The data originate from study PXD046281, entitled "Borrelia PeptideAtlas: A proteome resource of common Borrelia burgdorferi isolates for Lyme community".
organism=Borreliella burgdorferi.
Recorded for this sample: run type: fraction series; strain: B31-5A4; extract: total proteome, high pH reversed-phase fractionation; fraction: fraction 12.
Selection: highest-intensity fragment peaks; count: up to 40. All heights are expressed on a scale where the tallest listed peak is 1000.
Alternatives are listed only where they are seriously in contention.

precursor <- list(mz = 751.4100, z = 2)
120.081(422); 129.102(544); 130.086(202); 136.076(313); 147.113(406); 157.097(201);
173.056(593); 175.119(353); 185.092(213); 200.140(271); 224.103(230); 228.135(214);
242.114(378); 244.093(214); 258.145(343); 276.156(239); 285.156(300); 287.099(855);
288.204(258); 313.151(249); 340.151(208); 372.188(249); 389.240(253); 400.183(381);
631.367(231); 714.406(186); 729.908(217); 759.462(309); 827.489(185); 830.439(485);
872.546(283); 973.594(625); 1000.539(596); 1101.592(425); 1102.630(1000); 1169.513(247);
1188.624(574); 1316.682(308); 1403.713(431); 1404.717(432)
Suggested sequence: [Acetyl]-EN[Deamidated]IETLKEILEK
Match probability: 90%
PTMs: acetylation on the N-terminus and deamidation on N2
Calculated monoisotopic mass: 1500.7923 Da
Precursor mass error: +8.7 ppm
Share of listed intensity explained: 31%
Cleavages seen: 8 of 11
Interpreted peaks: y1 = 147.113, y2 = 276.156, y3 = 389.240, y5 = 631.367, y6 = 759.462, y7 = 872.546, y8 = 973.594, y9 = 1102.630, y1-H2O = 129.102, y1-NH3 = 130.086, y2-H2O = 258.145